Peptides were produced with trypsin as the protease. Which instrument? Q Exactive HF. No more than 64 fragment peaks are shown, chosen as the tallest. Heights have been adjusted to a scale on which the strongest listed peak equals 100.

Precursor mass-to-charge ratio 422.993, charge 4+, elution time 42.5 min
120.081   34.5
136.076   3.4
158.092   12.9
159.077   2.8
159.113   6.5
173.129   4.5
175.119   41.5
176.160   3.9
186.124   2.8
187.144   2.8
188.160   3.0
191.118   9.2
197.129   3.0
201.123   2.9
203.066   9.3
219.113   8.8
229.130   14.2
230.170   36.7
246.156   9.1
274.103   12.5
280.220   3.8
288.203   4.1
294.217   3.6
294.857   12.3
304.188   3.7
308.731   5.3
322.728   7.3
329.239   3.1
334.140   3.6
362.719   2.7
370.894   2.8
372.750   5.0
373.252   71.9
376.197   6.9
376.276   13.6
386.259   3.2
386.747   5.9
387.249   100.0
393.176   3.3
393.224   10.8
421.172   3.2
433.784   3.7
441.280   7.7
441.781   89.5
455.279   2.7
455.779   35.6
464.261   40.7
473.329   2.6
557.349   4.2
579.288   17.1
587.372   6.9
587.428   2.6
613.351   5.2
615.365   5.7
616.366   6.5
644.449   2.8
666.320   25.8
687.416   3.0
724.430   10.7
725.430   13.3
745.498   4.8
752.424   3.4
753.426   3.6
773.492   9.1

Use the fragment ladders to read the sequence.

For the precursor at m/z 422.993 in charge state 4+, the neutral mass is 1687.943 Da.

Series: y; read from: C-terminus; start: water plus a proton (19.018):
y1 175.119: +156.101 = R
y2 246.156: +71.037 = A
y3 393.224: +147.068 = F
y4 464.261: +71.037 = A
y5 579.288: +115.027 = D
y6 666.320: +87.032 = S
Remainder from the last y ion to MH+: 1022.63 = a stretch that the mass alone does not identify

The b ions, taken from the N-terminus, build up from a proton (1.007):
b1 587.428: +586.421 = K(+229.16) with the terminal +229.16
b2 644.449: +57.021 = G
b3 773.492: +129.043 = E

The complement of y 666.320 lies 250.15 from b 773.492: possibly H + L/I (order not shown)

Combined: (tmt)-K(tmt)GE[250.15]SDAFAR. These steps give only the mass of each gap.

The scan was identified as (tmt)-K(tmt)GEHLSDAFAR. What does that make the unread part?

250.15: HL, 250.143 by calculation
Total: 1687.941 Da calculated, 1687.943 Da from the precursor.

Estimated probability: 99%
Peaks accounted for:
120.081	F immonium
158.092	y(1)-NH3+
173.129	int(LS-CO)
175.119	y(1)+
191.118	int(AF-CO)
201.123	int(LS)
203.066	int(SD)
219.113	int(AF)
229.130	y(2)-NH3+
230.170	whole tag
246.156	y(2)+
274.103	int(SDA)
294.217	b(1)++
304.188	b(4)+++
322.728	b(2)++
334.140	int(DAF)
370.894	b(6)+++
376.197	y(3)-NH3+
387.249	b(3)++
393.224	y(3)+
421.172	int(SDAF)
455.779	b(4)++
464.261	y(4)+
579.288	y(5)+
587.428	b(1)+
613.351	b(7)++
644.449	b(2)+
666.320	y(6)+
745.498	a(3)+
773.492	b(3)+